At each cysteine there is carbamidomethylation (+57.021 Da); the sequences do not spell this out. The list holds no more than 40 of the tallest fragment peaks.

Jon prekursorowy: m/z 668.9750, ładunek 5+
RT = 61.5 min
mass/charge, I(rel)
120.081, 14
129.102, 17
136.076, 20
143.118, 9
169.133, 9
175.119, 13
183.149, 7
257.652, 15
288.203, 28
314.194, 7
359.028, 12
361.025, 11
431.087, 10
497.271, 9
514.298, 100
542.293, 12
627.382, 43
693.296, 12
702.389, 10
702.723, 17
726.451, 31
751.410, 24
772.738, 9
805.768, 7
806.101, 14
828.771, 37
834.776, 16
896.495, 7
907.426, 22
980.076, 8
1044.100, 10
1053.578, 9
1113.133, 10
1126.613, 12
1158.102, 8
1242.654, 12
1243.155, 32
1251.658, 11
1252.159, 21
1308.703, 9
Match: AVKDQIDAIYHQTGVRPLVFYSIVLPEIR - 90%
Theoretical neutral mass: 3339.8343 Da
Precursor mass error: +1.3 ppm
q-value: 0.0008
Source protein: Phosphoenolpyruvate synthase regulatory protein (ppsR, P0A8A6)
Protein positions: 51-79
Measured neutral mass: 3339.839 Da
Order not fixed by the main ion series: A1-Q5, I6-H11, T13-V19, P26-E27
Annotation: 120.081 F immonium; 136.076 Y immonium; 143.118 a2; 175.119 y1; 257.652 y4²⁺; 288.203 y2; 314.194 y5²⁺; 497.271 y4-NH3; 514.298 y4; 542.293 b5; 627.382 y5; 702.389 b19³⁺; 702.723 b19³⁺+i; 726.451 y6; 751.410 b20³⁺; 805.768 b21³⁺; 806.101 b21³⁺+i; 834.776 b22³⁺; 980.076 y17²⁺; 1044.100 y18²⁺; 1126.613 b20²⁺; 1242.654 b22-H2O²⁺; 1243.155 b22-NH3²⁺; 1251.658 b22²⁺; 1252.159 b22²⁺+i

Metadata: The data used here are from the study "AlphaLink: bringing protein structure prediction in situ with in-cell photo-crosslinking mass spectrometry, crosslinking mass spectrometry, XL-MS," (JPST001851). Sample origin: Escherichia coli. Sample conditions: run type: fraction series; strain: K12; material: cells; treatment: photo-leucine labelling and in-cell UV crosslinking; dose: 0.75 mM photo-leucine; time: 22 h growth; medium: M9 minimal medium with 0.2% glucose; extract: membrane fraction, crosslinked peptides enriched by SCX and SEC; fraction: SCX20_SEC6. The enzyme used for digestion was trypsin. Spectra were acquired on Orbitrap Fusion Lumos.